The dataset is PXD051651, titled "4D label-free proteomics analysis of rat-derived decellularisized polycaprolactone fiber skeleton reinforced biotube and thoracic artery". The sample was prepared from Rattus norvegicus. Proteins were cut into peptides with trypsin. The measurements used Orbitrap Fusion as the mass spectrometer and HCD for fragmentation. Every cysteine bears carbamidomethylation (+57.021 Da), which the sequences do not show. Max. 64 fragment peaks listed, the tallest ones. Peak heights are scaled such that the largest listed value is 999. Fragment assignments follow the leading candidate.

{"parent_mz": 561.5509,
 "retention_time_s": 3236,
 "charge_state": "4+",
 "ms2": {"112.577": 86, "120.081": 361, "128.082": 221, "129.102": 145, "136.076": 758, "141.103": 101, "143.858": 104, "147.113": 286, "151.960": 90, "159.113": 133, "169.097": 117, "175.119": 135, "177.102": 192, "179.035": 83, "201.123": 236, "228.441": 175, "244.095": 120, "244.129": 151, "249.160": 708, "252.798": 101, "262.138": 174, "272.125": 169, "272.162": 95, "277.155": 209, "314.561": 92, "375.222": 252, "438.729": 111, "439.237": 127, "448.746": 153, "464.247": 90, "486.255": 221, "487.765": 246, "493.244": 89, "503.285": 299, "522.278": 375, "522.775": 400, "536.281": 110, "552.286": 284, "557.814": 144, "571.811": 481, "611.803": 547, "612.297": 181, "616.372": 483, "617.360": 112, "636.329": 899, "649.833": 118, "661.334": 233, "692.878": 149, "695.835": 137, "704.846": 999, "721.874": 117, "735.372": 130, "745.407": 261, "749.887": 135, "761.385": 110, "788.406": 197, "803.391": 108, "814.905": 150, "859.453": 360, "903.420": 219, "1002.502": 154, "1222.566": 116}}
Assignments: 120.081 = Imm-F, 129.102 = y1-H2O+, 141.103 = a2+, 147.113 = y1+, 169.097 = b2+, 244.129 = y2-H2O+, 262.138 = y2+, 375.222 = y3+, 448.746 = b8++, 486.255 = y4-NH3+, 503.285 = y4+, 522.278 = b9++, 522.775 = b9++ iso1, 571.811 = b10++, 616.372 = y5+, 636.329 = b11++, 692.878 = b12++, 745.407 = y6+, 749.887 = b13++, 788.406 = y13++, 859.453 = y7+
Possible sequences:
- APHKPHEVFVELNELQLDK (very strong)
Mods: none; Monoisotopic mass: 2242.1746 Da; Explained intensity: 42%; Bonds covered: 13 of 18; From protein: Anion exchange protein 2 (Slc4a2, P23347); Protein positions: 313-331; Protein's organism: Rattus norvegicus; Observed mass: 2242.174 Da; Stretches of unproven order: A1-P2, H3-H6, E7-V8